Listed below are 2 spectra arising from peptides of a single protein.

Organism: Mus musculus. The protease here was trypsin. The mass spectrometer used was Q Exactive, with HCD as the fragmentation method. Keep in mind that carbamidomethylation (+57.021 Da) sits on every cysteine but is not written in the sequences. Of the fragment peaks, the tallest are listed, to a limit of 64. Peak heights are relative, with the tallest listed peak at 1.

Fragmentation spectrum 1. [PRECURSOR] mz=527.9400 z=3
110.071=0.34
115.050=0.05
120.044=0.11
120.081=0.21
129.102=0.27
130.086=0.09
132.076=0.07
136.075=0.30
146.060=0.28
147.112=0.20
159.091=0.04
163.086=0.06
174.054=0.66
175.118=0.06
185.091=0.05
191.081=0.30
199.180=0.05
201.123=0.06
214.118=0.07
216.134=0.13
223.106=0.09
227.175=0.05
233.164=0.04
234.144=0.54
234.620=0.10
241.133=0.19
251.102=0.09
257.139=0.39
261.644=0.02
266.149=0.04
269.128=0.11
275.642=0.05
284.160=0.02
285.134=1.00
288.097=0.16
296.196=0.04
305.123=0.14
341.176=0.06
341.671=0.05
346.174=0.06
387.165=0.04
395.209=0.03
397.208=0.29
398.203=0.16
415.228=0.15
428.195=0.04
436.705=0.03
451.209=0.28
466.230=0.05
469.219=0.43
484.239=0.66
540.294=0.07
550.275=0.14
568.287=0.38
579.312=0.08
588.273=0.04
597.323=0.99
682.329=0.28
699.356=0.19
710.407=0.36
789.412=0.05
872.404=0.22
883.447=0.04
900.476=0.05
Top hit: HFPSVNW(+3.99)LISYSK [90%]
Fragment assignments:
ion	m/z
y1	147.112
y2	234.144
y3	397.208
y4	484.239
y5	597.323
y6	710.407
y7	900.476
b2	285.134
b4	469.219
b5	568.287
b6	682.329
b6++	341.671
b7	872.404
b7++	436.705
y1-H2O	129.102
y1-NH3	130.086
y2-H2O	216.134
y4-H2O	466.230
y5-H2O	579.312
y7-NH3	883.447
b4-H2O	451.209
b5-H2O	550.275
b5-H2O++	275.642
b7-NH3++	428.195
a2	257.139
a5	540.294
internal PS	185.091
internal LI-CO	199.180
internal IS	201.123
internal VN	214.118
internal SY-CO	223.106
internal LI	227.175
internal SY	251.102
internal PSV-H2O	266.149
internal PSV	284.160
internal NW(+3.99)	305.123
internal PSVN	398.203
internal PSVNW(+3.99)	588.273
H immonium	110.071
F immonium	120.081
Y immonium	136.075
W immonium	159.091

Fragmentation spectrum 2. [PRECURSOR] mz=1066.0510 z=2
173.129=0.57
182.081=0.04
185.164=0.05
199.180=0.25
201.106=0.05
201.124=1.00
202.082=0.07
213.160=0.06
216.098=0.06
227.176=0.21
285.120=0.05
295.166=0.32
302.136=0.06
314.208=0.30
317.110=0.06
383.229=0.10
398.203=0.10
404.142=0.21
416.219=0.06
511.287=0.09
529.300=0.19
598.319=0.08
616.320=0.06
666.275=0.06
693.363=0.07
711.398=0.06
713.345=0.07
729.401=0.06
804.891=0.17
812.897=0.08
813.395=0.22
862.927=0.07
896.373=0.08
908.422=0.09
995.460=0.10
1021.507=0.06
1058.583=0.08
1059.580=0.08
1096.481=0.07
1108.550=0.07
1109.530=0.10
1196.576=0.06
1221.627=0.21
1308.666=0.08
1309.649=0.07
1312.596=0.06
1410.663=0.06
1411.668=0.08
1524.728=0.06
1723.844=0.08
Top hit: TVISQSLSK(+114.04)YSNSDVIIY [99%]
Fragment assignments:
ion	m/z
y1	182.081
y2	295.166
b2	201.124
b3	314.208
b5	529.300
b6	616.320
b7	729.401
b9	1058.583
b10	1221.627
b11	1308.666
b14++	812.897
b15	1723.844
b4-H2O	383.229
b5-H2O	511.287
b6-H2O	598.319
b7-H2O	711.398
a2	173.129
internal VI-CO	185.164
internal II-CO	199.180
internal SN	202.082
internal VI	213.160
internal SQ	216.098
internal II	227.176
internal SDV	302.136
internal NSD	317.110
internal SNSD	404.142
b9 iso1	1059.580

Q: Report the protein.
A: V-type proton ATPase catalytic subunit A (Atp6v1a, P50516).

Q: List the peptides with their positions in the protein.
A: TVISQSLSKYSNSDVIIY (257-274), HFPSVNWLISYSK (444-456).

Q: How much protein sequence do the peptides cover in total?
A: 31 out of 617 residues (5%).